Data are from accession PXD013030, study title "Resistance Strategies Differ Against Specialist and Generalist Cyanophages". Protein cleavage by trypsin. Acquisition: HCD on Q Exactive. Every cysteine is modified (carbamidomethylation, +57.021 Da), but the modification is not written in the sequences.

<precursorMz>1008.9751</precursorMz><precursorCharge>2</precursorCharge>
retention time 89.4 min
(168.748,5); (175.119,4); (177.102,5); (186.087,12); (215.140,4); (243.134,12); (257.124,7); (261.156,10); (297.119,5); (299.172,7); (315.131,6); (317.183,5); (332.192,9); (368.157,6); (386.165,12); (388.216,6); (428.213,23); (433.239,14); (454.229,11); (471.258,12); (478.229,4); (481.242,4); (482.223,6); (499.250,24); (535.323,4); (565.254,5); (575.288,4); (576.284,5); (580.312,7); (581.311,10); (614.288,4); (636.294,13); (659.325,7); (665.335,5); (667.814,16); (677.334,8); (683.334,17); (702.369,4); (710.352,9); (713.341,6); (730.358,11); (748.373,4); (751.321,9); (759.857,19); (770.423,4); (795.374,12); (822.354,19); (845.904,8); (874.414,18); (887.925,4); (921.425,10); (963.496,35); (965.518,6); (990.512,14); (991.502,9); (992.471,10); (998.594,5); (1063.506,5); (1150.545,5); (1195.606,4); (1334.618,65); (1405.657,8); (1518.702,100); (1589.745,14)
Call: LEGQAP[Oxidation]APSSAAVADASSSER
Chance of being right: 0.90
Modified residues: oxidation on P6
Chemical formula: C81H133N25O35
Intensity explained: 65%
Neutral mass: 2015.936 Da
Residues whose order the peaks leave open: L1-E2, G3-Q4, P8-S9, S18-E20
Peak annotations: 175.119 (y(1)), 478.229 (y(4)), 565.254 (y(5)), 636.294 (y(6)), 751.321 (y(7)), 822.354 (y(8)), 921.425 (y(9)), 992.471 (y(10)), 1063.506 (y(11)), 1150.545 (y(12)), 1334.618 (y(14)), 667.814 (y(14)^2), 1405.657 (y(15)), 1518.702 (y(16)), 759.857 (y(16)^2), 1589.745 (y(17)), 795.374 (y(17)^2), 887.925 (y(19)^2), 243.134 (b(2)), 428.213 (b(4)), 499.250 (b(5)), 683.334 (b(7)), 1195.606 (b(13)), 481.242 (b(5)-H2O), 482.223 (b(5)-NH3), 665.335 (b(7)-H2O), 215.140 (a(2)), 471.258 (a(5)), 186.087 (internal GQ), 257.124 (internal GQA), 297.119 (internal EGQ-H2O), 315.131 (internal EGQ), 386.165 (internal EGQA)